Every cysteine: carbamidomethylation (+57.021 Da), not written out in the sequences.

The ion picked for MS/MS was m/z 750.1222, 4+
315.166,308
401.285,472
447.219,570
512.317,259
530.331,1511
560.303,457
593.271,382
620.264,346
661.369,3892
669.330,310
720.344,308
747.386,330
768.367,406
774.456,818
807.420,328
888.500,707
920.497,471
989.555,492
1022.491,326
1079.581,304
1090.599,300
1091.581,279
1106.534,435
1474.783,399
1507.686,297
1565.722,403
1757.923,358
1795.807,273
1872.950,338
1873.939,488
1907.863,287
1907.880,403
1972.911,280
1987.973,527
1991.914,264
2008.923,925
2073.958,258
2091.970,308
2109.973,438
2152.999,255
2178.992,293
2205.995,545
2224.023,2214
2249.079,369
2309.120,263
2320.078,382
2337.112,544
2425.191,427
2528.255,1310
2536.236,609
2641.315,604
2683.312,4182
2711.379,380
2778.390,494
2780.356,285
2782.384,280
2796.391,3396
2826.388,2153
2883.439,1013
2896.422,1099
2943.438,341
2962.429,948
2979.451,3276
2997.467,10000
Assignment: NSLFEYQKN(+0.98)N(+0.98)KDSHSLTTNIMEILR 0.75; else NSLFEYQ(+0.98)KNN(+0.98)KDSHSLTTNIMEILR 0.10
Same sequence; the site is what is uncertain.
Protein: Fibrinogen alpha chain (FGA, P02671)
Residues: 90-114
Fragment annotation, taking the likeliest candidate: 401.285 -> y3 | 530.331 -> y4 | 661.369 -> y5 | 774.456 -> y6 | 888.500 -> y7 | 989.555 -> y8 | 1090.599 -> y9 | 1757.923 -> y15 | 1872.950 -> y16 | 1987.973 -> y17 | 2536.236 -> y21 | 2683.312 -> y22 | 2796.391 -> y23 | 2883.439 -> y24 | 315.166 -> b3 | 1907.880 -> b16 | 2008.923 -> b17 | 2109.973 -> b18 | 2224.023 -> b19 | 2337.112 -> b20 | 512.317 -> y4-18 | 2778.390 -> y23-18 | 1991.914 -> b17-17 | 2091.970 -> b18-18 | 2205.995 -> b19-18 | 2320.078 -> b20-17 | 2309.120 -> a20 | 2997.467 -> p | 1873.939 -> y16 M+1

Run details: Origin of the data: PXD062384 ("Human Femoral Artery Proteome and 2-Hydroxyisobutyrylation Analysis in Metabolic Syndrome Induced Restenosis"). Taxon: Homo sapiens. Tissue ground in liquid nitrogen, lysed in Triton X-100 buffer with protease inhibitors, acetone precipitated, trypsin digested, reduced and alkylated, desalted on Strata X SPE; Khib peptide enrichment for the modification analysis; timsTOF Pro LC-MS/MS. Proteins were subjected to digestion with trypsin. MS used: timsTOF Pro. The peak lists were processed by MaxQuant, which moves fragments of known charge to their 1+ m/z.